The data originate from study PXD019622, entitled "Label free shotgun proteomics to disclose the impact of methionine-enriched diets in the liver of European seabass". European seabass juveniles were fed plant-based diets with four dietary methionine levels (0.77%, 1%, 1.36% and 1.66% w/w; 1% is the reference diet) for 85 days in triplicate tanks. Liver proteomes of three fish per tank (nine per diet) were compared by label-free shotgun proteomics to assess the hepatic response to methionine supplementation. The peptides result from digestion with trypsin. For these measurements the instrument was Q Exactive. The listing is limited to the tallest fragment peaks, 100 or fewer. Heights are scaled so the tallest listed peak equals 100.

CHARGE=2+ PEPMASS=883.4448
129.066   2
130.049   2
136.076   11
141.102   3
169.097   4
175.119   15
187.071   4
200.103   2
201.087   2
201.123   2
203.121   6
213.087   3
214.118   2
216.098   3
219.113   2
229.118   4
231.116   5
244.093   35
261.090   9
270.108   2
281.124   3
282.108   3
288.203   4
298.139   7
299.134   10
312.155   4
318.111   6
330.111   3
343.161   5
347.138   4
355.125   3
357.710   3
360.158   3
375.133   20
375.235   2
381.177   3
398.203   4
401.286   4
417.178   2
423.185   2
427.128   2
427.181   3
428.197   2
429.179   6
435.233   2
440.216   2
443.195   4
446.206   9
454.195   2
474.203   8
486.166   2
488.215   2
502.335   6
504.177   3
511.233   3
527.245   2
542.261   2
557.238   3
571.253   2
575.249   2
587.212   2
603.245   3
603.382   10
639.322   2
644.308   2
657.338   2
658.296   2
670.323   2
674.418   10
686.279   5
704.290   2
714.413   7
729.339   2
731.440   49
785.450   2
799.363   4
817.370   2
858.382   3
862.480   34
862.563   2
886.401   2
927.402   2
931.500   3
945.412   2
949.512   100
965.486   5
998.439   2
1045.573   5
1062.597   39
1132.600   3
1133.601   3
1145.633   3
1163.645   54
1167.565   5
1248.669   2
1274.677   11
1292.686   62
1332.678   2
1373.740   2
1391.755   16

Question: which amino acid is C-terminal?
R = arginine.

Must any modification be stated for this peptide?
No, nothing to report.

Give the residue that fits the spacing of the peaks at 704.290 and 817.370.
Difference 113.080, in line with leucine or isoleucine (L/I) (residue mass 113.084).

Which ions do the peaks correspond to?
{"y1 +R": 175.119, "y2 +L": 288.203, "y8": 949.512, "y9 +I": 1062.597, "y11 +GE": 1248.669, "b3 +GDP": 270.108, "b4 +F": 417.178, "b6 +TG": 575.249, "b7 +E": 704.290, "b8 +I": 817.370, "y8-H2O": 931.500, "y9-NH3": 1045.573, "y12-NH3": 1332.678, "b6-H2O": 557.238, "b7-H2O": 686.279, "b8-H2O": 799.363, "internal-DPF": 360.158, "imm. Y": 136.076}

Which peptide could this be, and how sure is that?
1. GDPFTGEIPSQVSYLR - 95%

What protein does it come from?
Phospholipase A-2-activating protein (A0A8C4HY94), residues 466 to 481.

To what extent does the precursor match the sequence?
Error in ppm: +3.8 (calculated m/z 883.4414).